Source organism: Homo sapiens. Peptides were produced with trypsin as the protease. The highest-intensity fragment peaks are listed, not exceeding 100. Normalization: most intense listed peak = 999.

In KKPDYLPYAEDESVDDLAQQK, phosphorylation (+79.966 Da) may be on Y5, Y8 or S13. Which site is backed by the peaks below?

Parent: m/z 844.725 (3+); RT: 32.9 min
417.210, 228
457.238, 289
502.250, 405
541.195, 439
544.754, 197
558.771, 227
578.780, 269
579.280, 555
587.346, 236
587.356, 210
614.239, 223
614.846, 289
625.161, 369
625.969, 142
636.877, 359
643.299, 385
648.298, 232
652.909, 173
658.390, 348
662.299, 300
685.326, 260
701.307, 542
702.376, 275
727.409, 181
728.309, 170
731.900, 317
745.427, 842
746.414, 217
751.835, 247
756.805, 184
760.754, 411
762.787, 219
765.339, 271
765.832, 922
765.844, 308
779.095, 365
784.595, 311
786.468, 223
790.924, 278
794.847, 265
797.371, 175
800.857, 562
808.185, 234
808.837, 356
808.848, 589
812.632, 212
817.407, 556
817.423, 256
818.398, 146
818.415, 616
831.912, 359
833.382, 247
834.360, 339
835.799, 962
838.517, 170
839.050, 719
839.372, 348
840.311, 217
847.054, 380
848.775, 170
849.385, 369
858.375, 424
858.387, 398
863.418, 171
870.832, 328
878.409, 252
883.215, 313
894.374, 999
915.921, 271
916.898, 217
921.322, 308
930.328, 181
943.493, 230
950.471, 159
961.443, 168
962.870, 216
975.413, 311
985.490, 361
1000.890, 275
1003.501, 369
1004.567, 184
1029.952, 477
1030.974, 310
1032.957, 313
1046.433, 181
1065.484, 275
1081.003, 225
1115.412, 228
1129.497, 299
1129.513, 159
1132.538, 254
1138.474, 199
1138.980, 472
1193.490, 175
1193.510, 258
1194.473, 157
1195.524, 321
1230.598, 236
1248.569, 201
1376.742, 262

The modification sits at Y8, so the peptide is KKPDYLPY(ph)AEDESVDDLAQQK. Putting the modification on Y8 matches b6 at 745.427 and y15++ at 894.374; putting it on Y5 does not. Ion(s) y9++ at 502.250, b10++ at 643.299 and y9 at 1003.501: match for Y8, no match for S13.

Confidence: very high, 99%
Assignments: y4-NH3 at 457.24, y9++ at 502.25, b9++ at 578.78, y5 at 587.36, b10++ at 643.30, y6 at 702.38, b6-H2O at 727.41, b6 at 745.43, b12-NH3++ at 756.81, b12++ at 765.34, b12++ M+1 at 765.84, b13++ at 808.85, y7 at 817.41, prec-NH3+++ at 839.05, b14-H2O++ at 849.39, b14++ at 858.39, y15++ at 894.37, y9-H2O at 985.49, y9 at 1003.50, b17++ at 1029.95, b18++ at 1065.48, b19++ at 1129.50, y10 at 1132.54, y19++ at 1138.47, y19++ M+1 at 1138.98, b20++ at 1193.51